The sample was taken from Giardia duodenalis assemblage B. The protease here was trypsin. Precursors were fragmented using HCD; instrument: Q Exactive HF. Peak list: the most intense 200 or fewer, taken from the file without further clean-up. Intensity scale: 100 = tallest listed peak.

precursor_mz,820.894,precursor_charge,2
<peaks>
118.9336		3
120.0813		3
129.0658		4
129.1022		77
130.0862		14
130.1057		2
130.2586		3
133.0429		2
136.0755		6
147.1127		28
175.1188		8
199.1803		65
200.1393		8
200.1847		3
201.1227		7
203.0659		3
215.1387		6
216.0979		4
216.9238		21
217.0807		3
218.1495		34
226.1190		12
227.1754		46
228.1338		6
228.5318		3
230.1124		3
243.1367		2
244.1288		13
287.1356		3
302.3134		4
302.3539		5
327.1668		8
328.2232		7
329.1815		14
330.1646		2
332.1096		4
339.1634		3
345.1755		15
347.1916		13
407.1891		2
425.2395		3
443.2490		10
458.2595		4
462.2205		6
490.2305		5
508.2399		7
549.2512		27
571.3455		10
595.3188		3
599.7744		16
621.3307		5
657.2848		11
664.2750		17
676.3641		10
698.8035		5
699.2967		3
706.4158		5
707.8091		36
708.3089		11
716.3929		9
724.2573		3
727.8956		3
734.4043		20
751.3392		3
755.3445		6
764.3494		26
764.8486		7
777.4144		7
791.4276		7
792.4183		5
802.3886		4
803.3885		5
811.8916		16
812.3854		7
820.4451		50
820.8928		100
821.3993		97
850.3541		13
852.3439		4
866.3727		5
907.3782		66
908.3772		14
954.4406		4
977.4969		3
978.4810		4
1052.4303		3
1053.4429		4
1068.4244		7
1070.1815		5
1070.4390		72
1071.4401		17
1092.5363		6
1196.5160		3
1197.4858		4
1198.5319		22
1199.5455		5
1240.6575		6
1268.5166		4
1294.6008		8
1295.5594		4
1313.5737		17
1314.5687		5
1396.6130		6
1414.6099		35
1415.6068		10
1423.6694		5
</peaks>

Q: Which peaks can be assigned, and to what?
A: 147.1127 is y1; 218.1495 is y2; 347.1916 is y3; 462.2205 is y4; 549.2512 is y5; 664.2750 is y6; 850.3541 is y7; 907.3782 is y8; 1070.4390 is y9; 1198.5319 is y10; 599.7744 is y10++; 1313.5737 is y11; 657.2848 is y11++; 1414.6099 is y12; 707.8091 is y12++; 764.3494 is y13++; 227.1754 is b2; 328.2232 is b3; 443.2490 is b4; 571.3455 is b5; 734.4043 is b6; 791.4276 is b7; 977.4969 is b8; 1092.5363 is b9; 1294.6008 is b11; 129.1022 is y1-H2O; 130.0862 is y1-NH3; 200.1393 is y2-H2O; 201.1227 is y2-NH3; 329.1815 is y3-H2O; 330.1646 is y3-NH3; 1052.4303 is y9-H2O; 1295.5594 is y11-H2O; 1396.6130 is y12-H2O; 698.8035 is y12-H2O++; 699.2967 is y12-NH3++; 755.3445 is y13-H2O++; 425.2395 is b4-H2O; 716.3929 is b6-H2O; 199.1803 is a2; 706.4158 is a6; 811.8916 is parent-H2O++; 820.8928 is parent++; 203.0659 is int DS; 215.1387 is int LT; 217.0807 is int TD; 244.1288 is int DK; 327.1668 is int TDK-H2O; 332.1096 is int SDE; 345.1755 is int TDK; 407.1891 is int DKY; 458.2595 is int LTDK; 508.2399 is int TDKY; 136.0755 is imm Y; 130.1057 is y1-H2O isotope; 200.1847 is a2 isotope; 708.3089 is y12++ isotope; 764.8486 is y13++ isotope; 821.3993 is parent++ isotope; 908.3772 is y8 isotope; 1053.4429 is y9-H2O isotope; 1071.4401 is y9 isotope; 1199.5455 is y10 isotope; 1314.5687 is y11 isotope; 1415.6068 is y12 isotope

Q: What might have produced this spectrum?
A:
1) ILTDKYGWDSDEAK - almost certain

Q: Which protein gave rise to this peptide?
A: Protein Translation Elongation factor 2 (EF-2) (QR46_1356, A0A132NX19), residues 670 to 683.

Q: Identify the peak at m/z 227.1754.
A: m/z 227.1754 is due to b2, that is, the first 2 residues (IL), charge 1+.